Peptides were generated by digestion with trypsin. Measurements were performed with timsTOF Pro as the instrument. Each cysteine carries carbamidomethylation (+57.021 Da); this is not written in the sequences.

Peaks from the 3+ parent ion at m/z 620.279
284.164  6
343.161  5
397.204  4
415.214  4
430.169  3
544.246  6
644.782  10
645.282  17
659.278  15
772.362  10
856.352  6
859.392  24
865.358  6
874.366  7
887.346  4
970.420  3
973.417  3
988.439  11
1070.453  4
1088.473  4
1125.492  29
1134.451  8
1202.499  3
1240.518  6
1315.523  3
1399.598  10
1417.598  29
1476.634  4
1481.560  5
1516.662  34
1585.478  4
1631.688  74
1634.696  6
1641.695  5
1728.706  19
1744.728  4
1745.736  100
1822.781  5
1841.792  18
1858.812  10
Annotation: 415.21: y3 | 544.25: y4 | 659.28: y5 | 772.36: y6 | 859.39: y7 | 988.44: y8 | 1125.49: y9 | 644.78: y10++ | 1417.60: y11 | 1516.66: y12 | 1631.69: y13 | 1745.74: y14 | 343.16: b3 | 970.42: y8-H2O | 1399.60: y11-H2O | 1728.71: y14-NH3 | 1858.81: p | 430.17: internal EYH
Interpretation: LNDVEYHESIDEMKH, secure, 99%
Elemental formula: C79H119N21O29S; Explained intensity: 75%; Bond coverage: 12 of 14; Cleavage: one end was not made by the enzyme